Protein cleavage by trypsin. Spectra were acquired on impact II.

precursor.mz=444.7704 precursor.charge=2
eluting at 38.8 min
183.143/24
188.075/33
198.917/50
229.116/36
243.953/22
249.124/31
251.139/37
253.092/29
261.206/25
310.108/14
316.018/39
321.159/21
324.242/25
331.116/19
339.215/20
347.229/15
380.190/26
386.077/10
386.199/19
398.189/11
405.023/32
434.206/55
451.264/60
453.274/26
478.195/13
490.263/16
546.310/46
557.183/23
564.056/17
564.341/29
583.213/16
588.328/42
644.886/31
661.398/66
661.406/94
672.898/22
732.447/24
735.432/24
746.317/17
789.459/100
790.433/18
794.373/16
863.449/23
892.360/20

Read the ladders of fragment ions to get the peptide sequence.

The precursor is at m/z 444.7704, its charge is 2+, and its neutral mass is 887.526 Da.

y series | from C-terminus | start H2O + H+ (19.018):
y(n) 451.264: +432.246 = unidentified residues
y(n) 564.341: +113.077 = L/I
y(n) 661.406: +97.065 = P
y(n) 732.447: +71.041 = A
y(n) 789.459: +57.012 = G
Step from the final y ion to the whole peptide (MH+): 99.07 = V

These singly charged ions give only part of the sequence: VGAPL(432.246 Da). L = Leu or Ile.

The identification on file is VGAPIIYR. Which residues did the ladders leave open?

432.246 = IYR (calculated 432.249)
Calculated mass 887.523 Da; observed 887.526 Da.

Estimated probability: 99%
Peak assignments: 321.159 (y2-NH3), 451.264 (y3), 564.341 (y4), 661.406 (y5), 732.447 (y6), 789.459 (y7)